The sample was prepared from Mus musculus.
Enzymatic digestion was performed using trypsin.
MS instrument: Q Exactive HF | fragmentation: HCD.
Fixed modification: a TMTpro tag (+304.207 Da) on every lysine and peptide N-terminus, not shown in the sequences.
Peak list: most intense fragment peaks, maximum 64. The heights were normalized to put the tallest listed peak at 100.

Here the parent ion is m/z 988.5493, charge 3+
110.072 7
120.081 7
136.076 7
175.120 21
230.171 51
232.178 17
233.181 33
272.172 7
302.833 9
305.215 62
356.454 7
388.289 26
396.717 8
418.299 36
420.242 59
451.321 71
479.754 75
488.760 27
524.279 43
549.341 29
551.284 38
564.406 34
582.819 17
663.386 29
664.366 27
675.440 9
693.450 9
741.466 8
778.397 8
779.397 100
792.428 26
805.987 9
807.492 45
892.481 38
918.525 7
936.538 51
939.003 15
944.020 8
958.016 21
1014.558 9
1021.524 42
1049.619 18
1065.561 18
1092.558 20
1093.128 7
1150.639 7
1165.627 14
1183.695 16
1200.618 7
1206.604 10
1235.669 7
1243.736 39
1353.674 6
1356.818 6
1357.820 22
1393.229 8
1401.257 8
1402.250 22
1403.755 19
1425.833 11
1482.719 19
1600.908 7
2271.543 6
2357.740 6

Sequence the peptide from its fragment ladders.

A neutral mass of 2962.626 Da follows from the precursor at m/z 988.5493 with charge 3+.

y ladder, starting at 19.018 for water plus a proton, read from the C-terminus:
y1 451.321: +432.303 = K(+304.21)
y2 564.406: +113.085 = L/I
y3 693.450: +129.044 = E
y4 807.492: +114.042 = N
y5 936.538: +129.046 = E
y6 1049.619: +113.081 = L/I
MH+ - last y ion: 1914.01 = an open gap

Stepping through the b ions from the N-terminus, beginning from a proton (1.007):
b1 420.242: +419.235 = D with the terminal +304.21
b2 551.284: +131.042 = M
b3 664.366: +113.082 = L/I
b4 779.397: +115.031 = D
b5 892.481: +113.084 = L/I
b6 1021.524: +129.043 = E
b7 1092.558: +71.034 = A
b8 1206.604: +114.046 = N
b9 1353.674: +147.070 = F
b10 1482.719: +129.045 = E

b 1482.719 plus y 1049.619 differs from the neutral mass plus two protons by 432.30 = K(+304.21)

This spectrum was matched to DMIDLEANFEKIENELK, which has a computed mass of 2962.614 Da. These steps cannot tell L from I.

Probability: 0.99
Assignments:
- immonium F, 120.081
- tag ion, 305.215
- b1, 420.242
- y1, 451.321
- b2, 551.284
- y2, 564.406
- b3, 664.366
- y3-H2O, 675.440
- y3, 693.450
- y7(2+), 741.466
- b4, 779.397
- y8(2+), 805.987
- y4, 807.492
- b5, 892.481
- y5-H2O, 918.525
- y5, 936.538
- b11(2+), 958.016
- b12(2+), 1014.558
- b6, 1021.524
- y6, 1049.619
- b7, 1092.558
- y13(2+), 1093.128
- y14(2+), 1150.639
- b15(2+), 1200.618
- b8, 1206.604
- b9, 1353.674
- b10, 1482.719